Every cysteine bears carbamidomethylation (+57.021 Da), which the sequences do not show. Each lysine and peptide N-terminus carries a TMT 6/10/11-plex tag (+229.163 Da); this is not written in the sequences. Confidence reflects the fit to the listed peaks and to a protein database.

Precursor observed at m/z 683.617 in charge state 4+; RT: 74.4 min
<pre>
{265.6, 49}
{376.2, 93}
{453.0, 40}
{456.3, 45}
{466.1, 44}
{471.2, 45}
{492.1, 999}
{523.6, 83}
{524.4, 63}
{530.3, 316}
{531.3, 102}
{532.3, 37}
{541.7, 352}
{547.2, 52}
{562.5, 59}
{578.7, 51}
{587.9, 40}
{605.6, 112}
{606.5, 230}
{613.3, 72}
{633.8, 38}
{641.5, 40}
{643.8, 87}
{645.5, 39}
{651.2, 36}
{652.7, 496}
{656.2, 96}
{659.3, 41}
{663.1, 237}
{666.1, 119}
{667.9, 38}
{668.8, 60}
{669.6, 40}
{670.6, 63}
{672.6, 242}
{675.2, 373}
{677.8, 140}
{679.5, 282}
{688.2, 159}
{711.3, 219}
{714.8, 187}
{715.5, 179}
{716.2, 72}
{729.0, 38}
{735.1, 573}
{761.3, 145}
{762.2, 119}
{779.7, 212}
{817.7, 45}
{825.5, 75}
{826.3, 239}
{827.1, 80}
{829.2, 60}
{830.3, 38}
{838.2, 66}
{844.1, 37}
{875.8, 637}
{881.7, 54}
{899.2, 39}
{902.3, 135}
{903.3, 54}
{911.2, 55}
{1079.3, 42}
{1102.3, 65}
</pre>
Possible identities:
1. IQMLDDTQEAFEVPQRAPGK (prob. 99%)
Calculated mass: 2730.4416 Da
Cleavages seen: 10 of 19
Residues whose order the peaks leave open: I1-Q2, M3-L4, D5-Q8, P14-A17, P18-G19
Assigned peaks: 376.2 y1 | 471.2 b2 | 492.1 y7^2+ | 530.3 y3 | 531.3 y3 isotope | 541.7 y8^2+ | 688.2 b10^2+ | 714.8 y11^2+ | 715.5 b4 | 761.3 b11^2+ | 779.7 y12^2+ | 826.3 b12^2+ | 875.8 b13^2+

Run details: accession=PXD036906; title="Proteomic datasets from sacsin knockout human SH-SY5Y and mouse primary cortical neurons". Species sampled: Mus musculus. The protease used was trypsin. Fragment ions were generated by CID. Fragment tolerance: 0.5 m/z.